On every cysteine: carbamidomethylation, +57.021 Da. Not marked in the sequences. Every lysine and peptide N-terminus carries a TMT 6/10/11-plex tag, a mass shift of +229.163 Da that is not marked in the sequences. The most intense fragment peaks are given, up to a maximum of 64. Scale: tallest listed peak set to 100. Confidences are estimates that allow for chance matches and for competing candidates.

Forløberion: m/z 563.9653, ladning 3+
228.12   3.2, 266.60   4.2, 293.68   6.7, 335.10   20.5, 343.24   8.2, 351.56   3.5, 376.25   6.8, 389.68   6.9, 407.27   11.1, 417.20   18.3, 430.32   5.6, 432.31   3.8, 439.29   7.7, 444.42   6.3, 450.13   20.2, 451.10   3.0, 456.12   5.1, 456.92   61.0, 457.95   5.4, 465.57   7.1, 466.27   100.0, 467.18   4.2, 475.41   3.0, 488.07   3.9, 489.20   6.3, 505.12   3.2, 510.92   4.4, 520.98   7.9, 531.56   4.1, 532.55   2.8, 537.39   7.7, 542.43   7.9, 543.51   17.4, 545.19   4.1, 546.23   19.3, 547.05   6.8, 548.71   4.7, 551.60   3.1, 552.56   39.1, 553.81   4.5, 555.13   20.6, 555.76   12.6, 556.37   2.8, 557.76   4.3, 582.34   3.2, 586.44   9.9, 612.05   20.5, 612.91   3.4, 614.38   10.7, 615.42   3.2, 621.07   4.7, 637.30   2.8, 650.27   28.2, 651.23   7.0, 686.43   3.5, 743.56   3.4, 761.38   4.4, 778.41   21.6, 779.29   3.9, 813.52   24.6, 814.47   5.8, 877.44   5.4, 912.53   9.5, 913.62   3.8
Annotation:
335.10 → y2
450.13 → y3
650.27 → y5
778.41 → y6
389.68 → y6++
877.44 → y7
439.29 → y7++
614.38 → b4
343.24 → b5++
813.52 → b6
407.27 → b6++
912.53 → b7
456.92 → b7++
546.23 → y4-NH3
612.05 → b10-H2O++
586.44 → a4
555.76 → b9-H2O++ or b9-NH3++
451.10 → y3 isotope
547.05 → y4-NH3 isotope
615.42 → b4 isotope
651.23 → y5 isotope
779.29 → y6 isotope
814.47 → b6 isotope
913.62 → b7 isotope
Putative peptide: VVGEAQVQSLDCR, 99%
Formula: C67[13C]4H121N20[15N]O24S; Calculated mass: 1688.8719 Da; Mass error: +1.3 ppm; Share of listed intensity explained: 48%; Taxon: Homo sapiens; Observed mass: 1688.874 Da; Order not shown by the fragments: V1-E4, S9-L10, C12-R13

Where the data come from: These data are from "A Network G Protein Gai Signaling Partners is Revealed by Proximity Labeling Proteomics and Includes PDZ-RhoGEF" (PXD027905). The origin of the sample is Homo sapiens. Cleavage enzyme: trypsin. Tandem mass spectra were obtained on Orbitrap Fusion by means of CID fragmentation. Fragment masses are of low resolution, good to about 0.5 m/z.